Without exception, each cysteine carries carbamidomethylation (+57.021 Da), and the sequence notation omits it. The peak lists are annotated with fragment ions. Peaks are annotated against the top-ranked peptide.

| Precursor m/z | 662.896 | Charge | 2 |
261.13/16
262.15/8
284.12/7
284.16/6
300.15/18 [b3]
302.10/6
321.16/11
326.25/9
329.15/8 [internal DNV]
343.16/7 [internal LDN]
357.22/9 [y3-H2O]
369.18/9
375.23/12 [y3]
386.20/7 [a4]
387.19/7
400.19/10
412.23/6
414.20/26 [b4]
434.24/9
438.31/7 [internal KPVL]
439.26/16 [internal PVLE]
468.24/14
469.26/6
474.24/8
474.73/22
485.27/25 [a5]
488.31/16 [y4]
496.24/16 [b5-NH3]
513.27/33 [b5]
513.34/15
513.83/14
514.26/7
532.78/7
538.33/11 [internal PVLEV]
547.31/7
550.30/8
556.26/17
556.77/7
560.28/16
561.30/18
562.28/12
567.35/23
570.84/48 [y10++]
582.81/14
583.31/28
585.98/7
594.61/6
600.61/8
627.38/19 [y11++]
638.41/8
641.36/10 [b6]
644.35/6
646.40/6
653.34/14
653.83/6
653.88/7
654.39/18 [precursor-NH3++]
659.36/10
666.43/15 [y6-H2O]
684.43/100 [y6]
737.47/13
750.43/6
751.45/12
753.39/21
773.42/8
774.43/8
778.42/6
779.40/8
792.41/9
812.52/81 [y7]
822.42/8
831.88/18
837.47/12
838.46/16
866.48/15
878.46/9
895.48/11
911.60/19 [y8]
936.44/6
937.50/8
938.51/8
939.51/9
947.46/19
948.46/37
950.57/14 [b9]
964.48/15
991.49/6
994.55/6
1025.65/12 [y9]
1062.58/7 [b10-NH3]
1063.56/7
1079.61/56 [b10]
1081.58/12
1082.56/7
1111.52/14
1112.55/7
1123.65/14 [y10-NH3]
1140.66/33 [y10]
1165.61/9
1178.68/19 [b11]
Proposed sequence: ALDNVKPVLEVK
Assignment confidence: firm
Mods: none
Elemental formula: C60H105N15O18
Monoisotopic mass: 1323.7762 Da
Share of listed intensity explained: 47%
Bonds covered: 10 of 11
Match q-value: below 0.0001
Order not shown by the fragments: P7-V8

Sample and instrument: The biological material was derived from Myxococcus xanthus. The sample: material: cells; treatment: biotin 100 µM and cephalexin 35 µg/ml; time: 4 h; medium: 1% CTT liquid medium; extract: streptavidin enrichment of biotinylated proteins, on-bead tryptic digest. The digestion used trypsin. Data were collected with HCD fragmentation on Orbitrap Exploris 480.